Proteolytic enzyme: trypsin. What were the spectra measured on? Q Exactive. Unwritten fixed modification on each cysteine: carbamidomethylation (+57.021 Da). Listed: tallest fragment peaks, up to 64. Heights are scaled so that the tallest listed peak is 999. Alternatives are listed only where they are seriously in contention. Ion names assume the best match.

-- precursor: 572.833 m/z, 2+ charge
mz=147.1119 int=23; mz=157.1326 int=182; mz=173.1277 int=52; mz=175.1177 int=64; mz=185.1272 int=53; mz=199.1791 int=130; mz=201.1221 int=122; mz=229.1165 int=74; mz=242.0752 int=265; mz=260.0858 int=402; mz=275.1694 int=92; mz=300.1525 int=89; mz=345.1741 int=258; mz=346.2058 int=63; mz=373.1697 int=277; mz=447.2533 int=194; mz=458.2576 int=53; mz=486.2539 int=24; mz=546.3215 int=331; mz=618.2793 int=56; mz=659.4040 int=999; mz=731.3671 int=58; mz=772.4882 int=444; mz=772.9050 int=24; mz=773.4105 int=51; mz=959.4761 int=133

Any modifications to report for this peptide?
Negative.

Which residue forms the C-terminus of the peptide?
Lysine (K)

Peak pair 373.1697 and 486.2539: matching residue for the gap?
The spacing of 113.0842 matches leucine or isoleucine (L/I), whose residue mass is 113.0841.

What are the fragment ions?
659.4040 y7; 772.4882 y8; 260.0858 b3; 546.3215 y6; 373.1697 b4; 242.0752 b3-H2O; 345.1741 a4; 447.2533 y5; 201.1221 y2-NH3; 275.1694 y3; 229.1165 int(DL); 346.2058 y4; 458.2576 a5; 486.2539 b5; 147.1119 y1

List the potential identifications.
GSDLIIVTAGAK
Reliability: 0.99

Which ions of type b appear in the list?
b3, b4 and b5.